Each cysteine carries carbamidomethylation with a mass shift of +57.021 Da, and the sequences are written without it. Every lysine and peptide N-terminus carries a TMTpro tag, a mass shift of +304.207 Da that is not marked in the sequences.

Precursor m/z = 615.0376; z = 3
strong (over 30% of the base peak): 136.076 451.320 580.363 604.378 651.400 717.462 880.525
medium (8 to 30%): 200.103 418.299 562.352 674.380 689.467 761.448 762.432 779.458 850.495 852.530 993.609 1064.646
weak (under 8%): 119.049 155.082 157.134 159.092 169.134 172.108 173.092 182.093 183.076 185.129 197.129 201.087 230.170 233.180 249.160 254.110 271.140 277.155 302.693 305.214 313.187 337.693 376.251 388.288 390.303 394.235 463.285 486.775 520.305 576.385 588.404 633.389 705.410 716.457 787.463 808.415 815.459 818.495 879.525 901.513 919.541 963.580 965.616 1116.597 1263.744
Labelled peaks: [(451.320, "y1"), (580.363, "y2"), (651.400, "y3"), (779.458, "y4"), (850.495, "y5"), (963.580, "y6"), (418.299, "b1"), (604.378, "b2"), (717.462, "b3"), (880.525, "b4"), (993.609, "b5"), (1064.646, "b6"), (1263.744, "b8"), (562.352, "y2-H2O"), (633.389, "y3-H2O"), (761.448, "y4-H2O"), (762.432, "y4-NH3"), (390.303, "a1"), (576.385, "a2"), (689.467, "a3"), (852.530, "a4"), (965.616, "a5"), (157.134, "internal LA-CO"), (172.108, "internal AQ-CO"), (173.092, "internal AE-CO"), (183.076, "internal AE-H2O"), (185.129, "internal LA"), (200.103, "internal AQ"), (201.087, "internal AE"), (249.160, "internal LY-CO"), (271.140, "internal AQA"), (277.155, "internal LY"), (313.187, "internal LAQ"), (136.076, "imm(Y)"), (159.092, "imm(W)"), (305.214, "whole tag")]
Best match: LWLYLAQAEK
Match confidence: 99%
Other contenders: nothing close
Mods: only the fixed ones | Calculated mass: 1842.0901 Da | Error: +0.5 ppm | Share of listed intensity explained: 88% | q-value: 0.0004 | Organism: Python bivittatus | Order not fixed by the main ion series: none

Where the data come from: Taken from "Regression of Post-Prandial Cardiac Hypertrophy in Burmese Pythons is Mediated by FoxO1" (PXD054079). organism=Python bivittatus. Sample details: material: heart ventricle tissue; mixed: pooled feeding timepoints (TMT multiplex). Digest: trypsin. Data were collected on Q Exactive HF-X. Charge deconvolution was applied to those fragments whose charge was readable.